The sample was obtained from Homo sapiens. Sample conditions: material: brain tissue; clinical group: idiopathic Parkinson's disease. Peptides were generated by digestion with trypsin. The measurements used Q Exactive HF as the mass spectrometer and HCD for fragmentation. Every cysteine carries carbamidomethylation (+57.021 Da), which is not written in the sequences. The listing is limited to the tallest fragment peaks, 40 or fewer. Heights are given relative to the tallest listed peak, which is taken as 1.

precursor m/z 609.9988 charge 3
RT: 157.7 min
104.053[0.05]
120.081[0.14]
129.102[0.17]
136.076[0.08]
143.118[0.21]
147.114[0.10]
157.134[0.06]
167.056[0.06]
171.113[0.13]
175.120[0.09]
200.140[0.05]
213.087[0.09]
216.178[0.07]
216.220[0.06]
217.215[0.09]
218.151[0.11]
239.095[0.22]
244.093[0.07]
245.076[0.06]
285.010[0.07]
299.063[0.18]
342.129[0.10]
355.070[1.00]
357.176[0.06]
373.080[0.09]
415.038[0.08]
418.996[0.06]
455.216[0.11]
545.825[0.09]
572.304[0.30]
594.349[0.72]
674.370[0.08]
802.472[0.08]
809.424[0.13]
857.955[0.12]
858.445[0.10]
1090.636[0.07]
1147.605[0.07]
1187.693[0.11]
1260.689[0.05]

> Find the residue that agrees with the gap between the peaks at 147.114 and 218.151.
With a residue mass of 71.037, alanine (A) matches the gap of 71.037.

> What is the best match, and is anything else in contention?
IPDEIIDMVKEEVVAK 99%

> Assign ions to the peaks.
572.304: y15+++, 129.102: y1-H2O, 809.424: y14++, 857.955: y15++, 218.151: y2, 455.216: b4, 147.114: y1, 802.472: y7, 674.370: y6, 1147.605: y10, 104.053: imm M, 1260.689: y11, 200.140: y2-H2O